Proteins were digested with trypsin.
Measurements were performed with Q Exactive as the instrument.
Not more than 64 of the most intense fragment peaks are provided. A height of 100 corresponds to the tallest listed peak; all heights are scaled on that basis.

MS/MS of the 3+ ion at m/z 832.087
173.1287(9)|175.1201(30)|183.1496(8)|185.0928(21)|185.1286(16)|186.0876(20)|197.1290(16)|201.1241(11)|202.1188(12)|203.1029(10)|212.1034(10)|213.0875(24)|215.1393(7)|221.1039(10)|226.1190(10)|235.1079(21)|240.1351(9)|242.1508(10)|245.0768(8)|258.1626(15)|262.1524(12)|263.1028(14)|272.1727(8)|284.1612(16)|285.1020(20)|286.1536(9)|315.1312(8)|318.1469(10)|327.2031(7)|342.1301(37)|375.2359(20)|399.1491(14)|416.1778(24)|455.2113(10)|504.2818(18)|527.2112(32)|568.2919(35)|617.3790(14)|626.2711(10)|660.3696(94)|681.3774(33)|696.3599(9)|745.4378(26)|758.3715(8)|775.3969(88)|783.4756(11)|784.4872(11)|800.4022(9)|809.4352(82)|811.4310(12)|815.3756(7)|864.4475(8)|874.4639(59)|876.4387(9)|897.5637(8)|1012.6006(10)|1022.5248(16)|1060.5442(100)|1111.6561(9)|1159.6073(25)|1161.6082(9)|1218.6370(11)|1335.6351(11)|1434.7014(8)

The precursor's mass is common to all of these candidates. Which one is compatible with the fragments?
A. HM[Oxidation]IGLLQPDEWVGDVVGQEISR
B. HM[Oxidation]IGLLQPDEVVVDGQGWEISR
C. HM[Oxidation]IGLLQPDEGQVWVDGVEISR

Choice C, HM[Oxidation]IGLLQPDEGQVWVDGVEISR.

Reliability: 99%
Peak assignments:
| m/z | ion |
|---|---|
| 173.1287 | internal IS-CO |
| 175.1201 | y1 |
| 185.0928 | internal PD-CO |
| 186.0876 | internal GQ |
| 201.1241 | internal IS |
| 213.0875 | internal PD |
| 221.1039 | b2-CH4SO |
| 226.1190 | internal QP |
| 242.1508 | internal LQ |
| 245.0768 | internal DE |
| 258.1626 | internal VW-CO |
| 262.1524 | y2 |
| 285.1020 | b2 |
| 286.1536 | internal VW |
| 315.1312 | internal EGQ |
| 318.1469 | internal M[Oxidation]IG |
| 342.1301 | internal PDE |
| 375.2359 | y3 |
| 399.1491 | internal PDEG |
| 455.2113 | b4 |
| 504.2818 | y4 |
| 527.2112 | internal PDEGQ |
| 568.2919 | b5 |
| 617.3790 | b6-CH4SO |
| 660.3696 | y6 |
| 681.3774 | b6 |
| 745.4378 | b7-CH4SO |
| 758.3715 | y7-NH3 |
| 775.3969 | y7 |
| 809.4352 | b7 |
| 874.4639 | y8 |
| 1060.5442 | y9 |
| 1159.6073 | y10 |
| 1335.6351 | b12 |
| 1434.7014 | b13 |